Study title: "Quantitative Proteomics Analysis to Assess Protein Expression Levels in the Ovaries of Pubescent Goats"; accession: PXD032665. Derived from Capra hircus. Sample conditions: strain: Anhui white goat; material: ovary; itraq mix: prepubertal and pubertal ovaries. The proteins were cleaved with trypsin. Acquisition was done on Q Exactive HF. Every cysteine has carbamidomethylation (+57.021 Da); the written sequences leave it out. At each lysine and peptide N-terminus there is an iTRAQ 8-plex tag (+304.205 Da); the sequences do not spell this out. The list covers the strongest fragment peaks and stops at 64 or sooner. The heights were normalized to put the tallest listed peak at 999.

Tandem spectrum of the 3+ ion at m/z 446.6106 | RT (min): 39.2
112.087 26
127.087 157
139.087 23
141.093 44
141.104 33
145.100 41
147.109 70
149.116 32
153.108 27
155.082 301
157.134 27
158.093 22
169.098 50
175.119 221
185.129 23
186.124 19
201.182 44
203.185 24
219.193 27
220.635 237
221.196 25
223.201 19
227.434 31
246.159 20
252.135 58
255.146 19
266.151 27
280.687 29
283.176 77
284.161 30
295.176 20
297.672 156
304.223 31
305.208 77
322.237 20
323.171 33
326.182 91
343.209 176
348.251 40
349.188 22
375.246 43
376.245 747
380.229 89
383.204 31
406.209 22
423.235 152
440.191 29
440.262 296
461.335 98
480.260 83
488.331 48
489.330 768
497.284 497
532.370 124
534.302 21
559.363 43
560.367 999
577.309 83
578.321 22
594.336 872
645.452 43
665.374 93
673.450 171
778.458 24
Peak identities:
m/z 175.119: y1
m/z 246.159: y2
m/z 343.209: y3
m/z 440.262: y4
m/z 220.635: y4^2
m/z 497.284: y5
m/z 594.336: y6
m/z 297.672: y6^2
m/z 665.374: y7
m/z 778.458: y8
m/z 376.245: b1
m/z 489.330: b2
m/z 560.367: b3
m/z 673.450: b4
m/z 158.093: y1-NH3
m/z 326.182: y3-NH3
m/z 423.235: y4-NH3
m/z 480.260: y5-NH3
m/z 577.309: y6-NH3
m/z 461.335: a2
m/z 127.087: internal PG-CO
m/z 141.104: internal AP-CO
m/z 155.082: internal PG
m/z 157.134: internal LA-CO
m/z 169.098: internal AP
m/z 185.129: internal LA
m/z 252.135: internal PGP
m/z 266.151: internal PPA
m/z 323.171: internal APGP
m/z 349.188: internal PGPP
m/z 112.087: imm. R-NH3
Matches:
- ALALAPGPPAR - 0.99
Modified residues: only the fixed ones
Formula: C54[13C]7H104N17[15N]O15
Bonds covered: 10 of 10
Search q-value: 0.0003
Neutral mass: 1336.810 Da
Order not shown by the fragments: none